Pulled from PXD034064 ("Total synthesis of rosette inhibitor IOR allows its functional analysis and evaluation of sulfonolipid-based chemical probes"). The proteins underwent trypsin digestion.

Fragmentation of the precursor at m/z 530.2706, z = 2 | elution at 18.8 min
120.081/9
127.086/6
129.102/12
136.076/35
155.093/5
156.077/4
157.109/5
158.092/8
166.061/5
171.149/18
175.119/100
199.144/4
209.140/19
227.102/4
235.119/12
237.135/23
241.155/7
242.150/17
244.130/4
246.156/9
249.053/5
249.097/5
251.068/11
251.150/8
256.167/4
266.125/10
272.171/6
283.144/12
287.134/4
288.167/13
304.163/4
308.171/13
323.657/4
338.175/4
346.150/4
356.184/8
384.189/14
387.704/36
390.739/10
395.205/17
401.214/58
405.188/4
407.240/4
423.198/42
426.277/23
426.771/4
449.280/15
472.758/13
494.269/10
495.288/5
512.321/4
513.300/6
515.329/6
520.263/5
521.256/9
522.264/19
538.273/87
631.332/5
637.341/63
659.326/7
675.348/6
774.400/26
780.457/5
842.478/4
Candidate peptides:
1. DGLHVHPER, confident
Mods: none
Calculated mass: 1058.5257 Da
Mass error: +0.9 ppm
Bond coverage: 7 of 8
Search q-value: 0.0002
Protein's organism: Salpingoeca rosetta
Measured neutral mass: 1058.527 Da
Fragment matches: {"y1": 175.119, "y4": 538.273, "y5": 637.341, "y3": 401.214, "b4": 423.198, "y6^2": 387.704, "y6": 774.400, "internal HV": 237.135, "b5": 522.264, "internal HV-CO": 209.140, "a4": 395.205, "y3-NH3": 384.189, "y8^2": 472.758, "internal GLH": 308.171, "internal HP": 235.119, "a5": 494.269, "y1-NH3": 158.092, "internal LH": 251.150, "b6": 659.326, "y4-H2O": 520.263, "a6": 631.332, "y1-H2O": 157.109, "y2": 304.163, "internal PE": 227.102, "internal GLHV": 407.240, "y2-NH3": 287.134, "b4-H2O": 405.188}